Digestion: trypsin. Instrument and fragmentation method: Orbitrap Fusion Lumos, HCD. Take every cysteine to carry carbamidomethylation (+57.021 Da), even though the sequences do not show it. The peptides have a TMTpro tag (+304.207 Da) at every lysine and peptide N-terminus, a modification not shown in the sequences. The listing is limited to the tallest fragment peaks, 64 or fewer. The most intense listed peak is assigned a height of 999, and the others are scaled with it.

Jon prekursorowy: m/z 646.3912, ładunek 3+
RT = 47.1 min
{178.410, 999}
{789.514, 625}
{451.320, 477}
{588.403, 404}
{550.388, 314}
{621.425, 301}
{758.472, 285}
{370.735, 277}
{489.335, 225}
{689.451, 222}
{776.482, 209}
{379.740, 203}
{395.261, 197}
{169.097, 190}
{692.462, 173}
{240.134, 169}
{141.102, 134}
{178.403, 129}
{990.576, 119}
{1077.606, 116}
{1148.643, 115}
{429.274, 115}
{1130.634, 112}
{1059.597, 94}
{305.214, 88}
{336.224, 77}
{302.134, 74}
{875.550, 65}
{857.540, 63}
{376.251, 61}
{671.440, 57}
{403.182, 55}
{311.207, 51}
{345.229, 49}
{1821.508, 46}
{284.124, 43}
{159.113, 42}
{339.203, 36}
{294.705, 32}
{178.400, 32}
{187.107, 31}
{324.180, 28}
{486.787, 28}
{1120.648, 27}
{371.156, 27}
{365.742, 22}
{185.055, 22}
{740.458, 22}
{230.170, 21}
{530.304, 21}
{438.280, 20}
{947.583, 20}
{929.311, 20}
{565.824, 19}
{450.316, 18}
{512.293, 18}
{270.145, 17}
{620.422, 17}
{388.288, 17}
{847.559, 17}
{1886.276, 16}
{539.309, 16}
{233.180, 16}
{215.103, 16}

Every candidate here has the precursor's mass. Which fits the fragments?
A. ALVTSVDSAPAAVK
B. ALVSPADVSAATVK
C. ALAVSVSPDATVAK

Option A: ALVTSVDSAPAAVK.

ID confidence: near certain
Ion assignments:
| m/z | ion |
|---|---|
| 141.102 | internal-AP-CO |
| 159.113 | internal-SV-CO |
| 169.097 | internal-AP |
| 187.107 | internal-SV |
| 215.103 | internal-VD |
| 240.134 | internal-APA |
| 284.124 | internal-SVD-H2O |
| 302.134 | internal-SVD |
| 305.214 | intact tag |
| 339.203 | internal-PAAV |
| 371.156 | internal-DSAP |
| 376.251 | b1 |
| 395.261 | y5++ |
| 403.182 | internal-TSVD |
| 451.320 | y1 |
| 489.335 | b2 |
| 550.388 | y2 |
| 588.403 | b3 |
| 621.425 | y3 |
| 671.440 | b4-H2O |
| 689.451 | b4 |
| 692.462 | y4 |
| 758.472 | b5-H2O |
| 776.482 | b5 |
| 789.514 | y5 |
| 847.559 | a6 |
| 857.540 | b6-H2O |
| 875.550 | b6 |
| 947.583 | y7 |
| 990.576 | b7 |
| 1059.597 | b8-H2O |
| 1077.606 | b8 |
| 1120.648 | a9 |
| 1130.634 | b9-H2O |
| 1148.643 | b9 |